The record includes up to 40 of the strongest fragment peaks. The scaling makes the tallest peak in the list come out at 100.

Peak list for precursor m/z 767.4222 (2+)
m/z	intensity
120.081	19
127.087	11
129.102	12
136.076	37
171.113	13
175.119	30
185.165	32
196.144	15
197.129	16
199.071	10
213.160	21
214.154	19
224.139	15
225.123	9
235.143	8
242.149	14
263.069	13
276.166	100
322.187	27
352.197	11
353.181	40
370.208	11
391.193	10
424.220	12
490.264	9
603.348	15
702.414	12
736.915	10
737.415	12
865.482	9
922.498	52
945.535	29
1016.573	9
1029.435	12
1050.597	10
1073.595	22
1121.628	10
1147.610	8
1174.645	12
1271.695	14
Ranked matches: {"QLQAK(carb)GYVIVDTR": "very likely, 90%"}
Modifications: carbamylation on K5 | Elemental formula: C67H112N20O21 | Theoretical neutral mass: 1532.8311 Da | Precursor error: -0.8 ppm | Share of listed intensity explained: 62% | Cleavages seen: 10 of 12 | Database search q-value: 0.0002 | Order not fixed by the main ion series: Q1-L2, A4-K5
Peak identities: imm. Y = 136.076, y1 = 175.119, internal VI-CO = 185.165, internal VI = 213.160, a2 = 214.154, b2-H2O = 224.139, b2-NH3 = 225.123, b2 = 242.149, y2 = 276.166, b3-H2O = 352.197, b3-NH3 = 353.181, b3 = 370.208, y3 = 391.193, b4-NH3 = 424.220, y4 = 490.264, y5 = 603.348, y6 = 702.414, y7 = 865.482, y8 = 922.498, y10-NH3 = 1147.610

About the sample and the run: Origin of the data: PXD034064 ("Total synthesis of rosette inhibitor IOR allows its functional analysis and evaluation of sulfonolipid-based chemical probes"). Protease for the digest: trypsin.